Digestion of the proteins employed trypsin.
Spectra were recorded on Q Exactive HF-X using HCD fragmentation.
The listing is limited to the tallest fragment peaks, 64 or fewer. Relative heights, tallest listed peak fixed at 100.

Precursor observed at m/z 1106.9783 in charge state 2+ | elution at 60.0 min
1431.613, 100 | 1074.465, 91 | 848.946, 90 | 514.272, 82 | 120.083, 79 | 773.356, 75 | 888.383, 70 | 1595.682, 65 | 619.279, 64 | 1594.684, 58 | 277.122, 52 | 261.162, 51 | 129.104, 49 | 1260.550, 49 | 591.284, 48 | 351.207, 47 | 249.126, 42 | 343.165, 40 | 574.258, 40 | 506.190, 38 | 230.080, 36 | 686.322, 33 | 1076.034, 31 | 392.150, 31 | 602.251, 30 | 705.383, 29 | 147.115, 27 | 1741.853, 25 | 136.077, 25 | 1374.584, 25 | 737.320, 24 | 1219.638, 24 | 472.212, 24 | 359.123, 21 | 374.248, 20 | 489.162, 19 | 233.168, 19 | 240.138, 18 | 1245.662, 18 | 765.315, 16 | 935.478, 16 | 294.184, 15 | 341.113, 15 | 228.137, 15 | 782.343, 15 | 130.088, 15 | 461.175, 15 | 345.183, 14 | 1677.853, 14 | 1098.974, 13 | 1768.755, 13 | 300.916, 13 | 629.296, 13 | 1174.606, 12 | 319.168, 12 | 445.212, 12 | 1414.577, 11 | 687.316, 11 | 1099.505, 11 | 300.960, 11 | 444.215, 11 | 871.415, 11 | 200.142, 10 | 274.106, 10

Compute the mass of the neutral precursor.
2211.942 Da = 2 × (m/z − 1.00728).

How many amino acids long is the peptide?
A total of 18 residues.

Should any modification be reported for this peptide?
No, none to report.

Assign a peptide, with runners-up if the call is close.
FEDNLYGNWWDSGDYGFK, almost certain, 99%

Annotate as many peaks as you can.
147.115 → y_1
294.184 → y_2
351.207 → y_3
514.272 → y_4
629.296 → y_5
686.322 → y_6
773.356 → y_7
888.383 → y_8
1074.465 → y_9
1260.550 → y_10
1374.584 → y_11
1431.613 → y_12
1594.684 → y_13
277.122 → b_2
392.150 → b_3
506.190 → b_4
619.279 → b_5
782.343 → b_6
129.104 → y_1-H2O
130.088 → y_1-NH3
1414.577 → y_12-NH3
602.251 → b_5-NH3
765.315 → b_6-NH3
249.126 → a_2
591.284 → a_5
200.142 → int(NL-CO)
228.137 → int(NL)
230.080 → int(DN)
341.113 → int(EDN-H2O)
343.165 → int(DNL)
359.123 → int(EDN)
472.212 → int(EDNL)
120.083 → imm F
136.077 → imm Y
1595.682 → y_13 iso1

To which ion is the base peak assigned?
That peak, m/z 1431.613, is y_12: the last 12 residues (GNWWDSGDYGFK), charge 1+.

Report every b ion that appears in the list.
b2, b3, b4, b5 and b6.

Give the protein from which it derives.
Acyl-CoA synthetase (RAK27_14900, A0AAW9JZ88, Carnobacterium maltaromaticum), residues 383 to 400.

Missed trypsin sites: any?
No, none.